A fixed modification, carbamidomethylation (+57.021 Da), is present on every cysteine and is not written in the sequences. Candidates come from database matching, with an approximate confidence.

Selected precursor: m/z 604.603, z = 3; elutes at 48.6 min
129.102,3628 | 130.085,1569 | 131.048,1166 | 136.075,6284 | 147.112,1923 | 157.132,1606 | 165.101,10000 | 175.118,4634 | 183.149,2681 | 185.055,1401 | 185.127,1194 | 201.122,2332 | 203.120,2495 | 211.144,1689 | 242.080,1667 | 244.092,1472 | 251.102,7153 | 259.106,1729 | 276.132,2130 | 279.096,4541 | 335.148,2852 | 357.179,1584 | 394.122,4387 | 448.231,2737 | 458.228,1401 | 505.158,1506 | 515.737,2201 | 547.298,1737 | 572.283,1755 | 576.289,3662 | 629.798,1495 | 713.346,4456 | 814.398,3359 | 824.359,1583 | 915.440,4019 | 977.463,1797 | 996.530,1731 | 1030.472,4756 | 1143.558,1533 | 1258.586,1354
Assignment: FQDYDLDTTHQICR - secure, 99%
PTMs: only the fixed ones
Chemical formula: C77H114N22O27S
Monoisotopic mass: 1810.7944 Da
Matched intensity: 64%
Backbone bonds with an ion: 11 of 13
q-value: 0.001
Taxon: Nitrospira moscoviensis
Specificity: one end was not made by the enzyme
Peaks accounted for:
129.102,3628 "?" | 130.085,1569 "?" | 131.048,1166 "?" | 136.075,6284 "imm Y" | 147.112,1923 "?" | 157.132,1606 "?" | 165.101,10000 "?" | 175.118,4634 "y1" | 183.149,2681 "?" | 185.055,1401 "?" | 185.127,1194 "?" | 201.122,2332 "?" | 203.120,2495 "?" | 211.144,1689 "?" | 242.080,1667 "?" | 244.092,1472 "internal QD" | 251.102,7153 "internal DY-CO" | 259.106,1729 "b2-NH3" | 276.132,2130 "b2" | 279.096,4541 "internal DY" | 335.148,2852 "y2" | 357.179,1584 "y5^2+" | 394.122,4387 "internal DYD" | 448.231,2737 "y3" | 458.228,1401 "y7^2+" | 505.158,1506 "?" | 515.737,2201 "y8^2+" | 547.298,1737 "?" | 572.283,1755 "y9^2+" | 576.289,3662 "y4" | 629.798,1495 "y10^2+" | 713.346,4456 "y5" | 814.398,3359 "y6" | 824.359,1583 "y13-NH3^2+" | 915.440,4019 "y7" | 977.463,1797 "?" | 996.530,1731 "?" | 1030.472,4756 "y8" | 1143.558,1533 "y9" | 1258.586,1354 "y10"

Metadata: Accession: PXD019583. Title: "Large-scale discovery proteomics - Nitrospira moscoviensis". The sample was taken from Nitrospira moscoviensis. Experimental condition: run type: fraction series; strain: M-1; genome: NZ_CP011801.1; material: cells; medium: NOB mineral salts medium with nitrite; setting: membrane bioreactor, steady state; extract: soluble protein fraction, high pH reversed-phase fractionated; fraction: high pH fraction 3. The protease used was trypsin. Instrument used: Q Exactive.